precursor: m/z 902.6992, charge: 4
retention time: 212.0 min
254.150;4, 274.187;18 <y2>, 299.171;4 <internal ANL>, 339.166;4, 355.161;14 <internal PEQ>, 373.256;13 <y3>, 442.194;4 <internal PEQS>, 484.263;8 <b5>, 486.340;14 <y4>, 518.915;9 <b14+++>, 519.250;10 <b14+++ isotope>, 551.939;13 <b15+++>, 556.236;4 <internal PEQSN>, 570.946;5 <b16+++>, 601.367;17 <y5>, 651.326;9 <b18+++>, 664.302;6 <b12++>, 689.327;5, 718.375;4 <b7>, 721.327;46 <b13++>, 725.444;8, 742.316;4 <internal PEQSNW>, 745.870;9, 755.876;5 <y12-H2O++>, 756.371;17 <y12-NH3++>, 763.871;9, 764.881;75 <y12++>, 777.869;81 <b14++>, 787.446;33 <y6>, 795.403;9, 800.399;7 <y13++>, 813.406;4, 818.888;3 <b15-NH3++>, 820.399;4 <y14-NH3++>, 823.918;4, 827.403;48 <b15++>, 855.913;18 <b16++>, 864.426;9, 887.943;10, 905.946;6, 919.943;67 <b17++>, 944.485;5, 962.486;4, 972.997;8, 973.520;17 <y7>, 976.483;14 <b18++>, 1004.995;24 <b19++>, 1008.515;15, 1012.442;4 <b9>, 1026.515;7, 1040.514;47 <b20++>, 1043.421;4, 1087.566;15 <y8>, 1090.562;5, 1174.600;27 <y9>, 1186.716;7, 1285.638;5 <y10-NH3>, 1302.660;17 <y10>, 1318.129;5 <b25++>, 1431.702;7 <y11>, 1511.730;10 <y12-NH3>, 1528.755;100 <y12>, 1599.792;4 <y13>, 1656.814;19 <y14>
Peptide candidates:
- NAAARPHM[Oxidation]M[Oxidation]PFANLVGQLGAPEQSNWWDLVVR	0.99
Formula: C160H243N47O45S2
Calculated mass: 3606.7613 Da
Intensity explained: 87%
Bond coverage: 22 of 31
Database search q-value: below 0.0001
Protein match: E3 SUMO-protein ligase RanBP2 (Nup358, A0A0B4K7J2)
Species: Drosophila melanogaster

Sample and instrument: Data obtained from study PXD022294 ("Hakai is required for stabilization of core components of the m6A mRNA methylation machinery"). Species sampled: Drosophila melanogaster. Recorded for this sample: strain: S2R+; material: cells; genotype: control knockdown (lacZ dsRNA). The proteins had been digested by trypsin. Tandem mass spectra were obtained on Q Exactive Plus by means of HCD fragmentation.